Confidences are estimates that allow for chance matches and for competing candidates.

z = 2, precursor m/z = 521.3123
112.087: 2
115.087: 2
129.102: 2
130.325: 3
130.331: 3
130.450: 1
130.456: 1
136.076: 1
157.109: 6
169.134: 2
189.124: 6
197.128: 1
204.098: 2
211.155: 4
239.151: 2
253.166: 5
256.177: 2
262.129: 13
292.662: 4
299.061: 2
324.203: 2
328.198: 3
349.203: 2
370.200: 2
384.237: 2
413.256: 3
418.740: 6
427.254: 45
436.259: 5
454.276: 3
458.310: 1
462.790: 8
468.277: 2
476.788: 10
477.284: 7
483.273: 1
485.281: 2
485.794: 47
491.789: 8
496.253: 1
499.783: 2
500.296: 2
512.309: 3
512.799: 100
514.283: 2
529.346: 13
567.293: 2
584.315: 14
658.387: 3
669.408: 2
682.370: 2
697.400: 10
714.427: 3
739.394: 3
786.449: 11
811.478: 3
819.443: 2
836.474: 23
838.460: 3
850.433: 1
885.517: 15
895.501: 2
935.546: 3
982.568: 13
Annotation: 112.087 imm. R-NH3 | 189.124 y2 | 239.151 b2-NH3 | 256.177 b2 | 292.662 b5++ | 328.198 y3-NH3 | 349.203 b6++ | 384.237 b3 | 418.740 b7-NH3++ | 427.254 b7++ | 458.310 y4 | 468.277 b8-NH3++ | 476.788 b8++ | 496.253 b4-NH3 | 512.309 parent-H2O++ | 512.799 parent-NH3++ | 529.346 y5 | 567.293 b5-NH3 | 584.315 b5 | 658.387 y6 | 669.408 a6 | 697.400 b6 | 786.449 y7 | 836.474 b7-NH3 | 885.517 y8 | 935.546 b8-NH3
Likeliest peptide: RVQEALRVA (confidence 99%)
Modified residues: none | Chemical formula: C44H80N16O13 | Error: +0.9 ppm | Intensity explained: 62% | Bonds covered: 8 of 8 | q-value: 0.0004 | Taxon: Homo sapiens | Neutral mass: 1040.610 Da

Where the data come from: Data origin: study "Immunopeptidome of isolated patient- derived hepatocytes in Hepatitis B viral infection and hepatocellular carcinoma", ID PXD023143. Species sampled: Homo sapiens. The sample: extract: HLA-I bound peptides (immunoprecipitation). The peptides were not produced by a protease digestion step. The instrument in this experiment was Orbitrap Fusion Lumos; ions were fragmented by HCD.